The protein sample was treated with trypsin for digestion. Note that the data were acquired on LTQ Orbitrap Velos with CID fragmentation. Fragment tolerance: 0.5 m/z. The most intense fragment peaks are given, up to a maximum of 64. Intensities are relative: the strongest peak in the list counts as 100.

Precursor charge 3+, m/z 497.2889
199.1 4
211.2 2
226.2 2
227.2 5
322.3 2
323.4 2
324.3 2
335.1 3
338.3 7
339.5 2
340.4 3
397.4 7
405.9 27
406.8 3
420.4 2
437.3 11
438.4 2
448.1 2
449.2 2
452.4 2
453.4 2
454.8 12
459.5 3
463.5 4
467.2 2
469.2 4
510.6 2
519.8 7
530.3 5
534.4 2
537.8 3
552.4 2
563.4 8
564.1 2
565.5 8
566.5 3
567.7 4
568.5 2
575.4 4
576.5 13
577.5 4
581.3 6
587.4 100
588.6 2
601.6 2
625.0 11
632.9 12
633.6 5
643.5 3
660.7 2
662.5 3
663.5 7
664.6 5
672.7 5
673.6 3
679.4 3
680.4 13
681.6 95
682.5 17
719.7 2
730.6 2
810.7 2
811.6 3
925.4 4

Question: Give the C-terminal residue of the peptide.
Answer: Arginine, written R.

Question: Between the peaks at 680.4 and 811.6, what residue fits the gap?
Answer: Gap of 131.2 observed, consistent with residue mass 131.0 for methionine (M).

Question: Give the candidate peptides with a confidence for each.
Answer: KPLLIDMNKVYR
Confidence: 0.99

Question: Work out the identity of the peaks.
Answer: b2 at 226.2; y2 at 338.3; y6++ at 405.9; y3 at 437.3; y3 isotope at 438.4; b4 at 452.4; y8++ at 519.8; b5 or y4 at 565.5; y9++ at 576.5; y10++ at 632.9; b6-NH3 at 663.5; y5 at 679.4; b6 at 680.4; y11++ at 681.6; b7 at 811.6

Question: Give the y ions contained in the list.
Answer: y2, y3, y5, y6, y8, y9, y10 and y11.